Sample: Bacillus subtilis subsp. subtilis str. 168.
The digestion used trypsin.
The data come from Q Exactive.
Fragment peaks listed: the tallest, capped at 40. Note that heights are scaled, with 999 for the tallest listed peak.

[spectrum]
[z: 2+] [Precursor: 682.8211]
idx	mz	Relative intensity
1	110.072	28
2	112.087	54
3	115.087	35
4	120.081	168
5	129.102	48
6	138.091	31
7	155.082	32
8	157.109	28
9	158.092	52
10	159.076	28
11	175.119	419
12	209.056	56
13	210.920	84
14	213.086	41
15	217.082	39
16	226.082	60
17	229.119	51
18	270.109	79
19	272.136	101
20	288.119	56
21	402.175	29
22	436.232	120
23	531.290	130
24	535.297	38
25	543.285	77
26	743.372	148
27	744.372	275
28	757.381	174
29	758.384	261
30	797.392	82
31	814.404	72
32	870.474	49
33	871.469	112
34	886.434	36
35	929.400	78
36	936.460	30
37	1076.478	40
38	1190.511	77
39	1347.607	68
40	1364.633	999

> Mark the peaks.
Imm-R-NH3 = 112.087, Imm-F = 120.081, y1-H2O = 157.109, y1-NH3 = 158.092, y1 = 175.119, b2-NH3 = 209.056, b2 = 226.082, y2-NH3 = 272.136, y3 = 436.232, y4 = 535.297, y6 = 797.392, b8 = 929.400, y7-NH3 = 936.460, b9 = 1076.478, b10 = 1190.511, precursor = 1364.633

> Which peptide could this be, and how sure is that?
[Gln->pyro-Glu]-QNGERDFVFNR (near certain, 99%)